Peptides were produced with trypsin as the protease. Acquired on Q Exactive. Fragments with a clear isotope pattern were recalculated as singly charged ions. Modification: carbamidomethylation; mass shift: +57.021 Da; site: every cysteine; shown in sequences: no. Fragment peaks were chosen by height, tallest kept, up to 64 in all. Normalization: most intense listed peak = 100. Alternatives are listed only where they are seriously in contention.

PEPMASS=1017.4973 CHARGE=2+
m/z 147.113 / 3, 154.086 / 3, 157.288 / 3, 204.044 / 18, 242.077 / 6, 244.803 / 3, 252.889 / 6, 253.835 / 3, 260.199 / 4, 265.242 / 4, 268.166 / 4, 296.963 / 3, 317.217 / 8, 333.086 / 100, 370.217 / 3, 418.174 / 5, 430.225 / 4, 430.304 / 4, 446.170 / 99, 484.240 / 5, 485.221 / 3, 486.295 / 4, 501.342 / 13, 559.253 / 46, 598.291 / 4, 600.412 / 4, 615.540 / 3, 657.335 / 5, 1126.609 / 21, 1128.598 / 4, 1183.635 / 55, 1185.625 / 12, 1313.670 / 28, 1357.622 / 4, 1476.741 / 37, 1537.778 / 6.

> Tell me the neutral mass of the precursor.
Computed: 2032.980 Da. Method: (m/z − 1.00728) × 2.

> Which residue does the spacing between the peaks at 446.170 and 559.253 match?
A difference of 113.083 is observed; it matches leucine or isoleucine (L/I), residue mass 113.084.

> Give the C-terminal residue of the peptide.
K (lysine).

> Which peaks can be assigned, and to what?
147.113 → y1
260.199 → y2
317.217 → y3
430.304 → y4
501.342 → y5
600.412 → y6
1126.609 → y11
1183.635 → y12
204.044 → b1
333.086 → b2
446.170 → b3
559.253 → b4
418.174 → a3

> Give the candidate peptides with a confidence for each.
[Carbamyl]-CELLYEGPQDDAVALGIK, fairly confident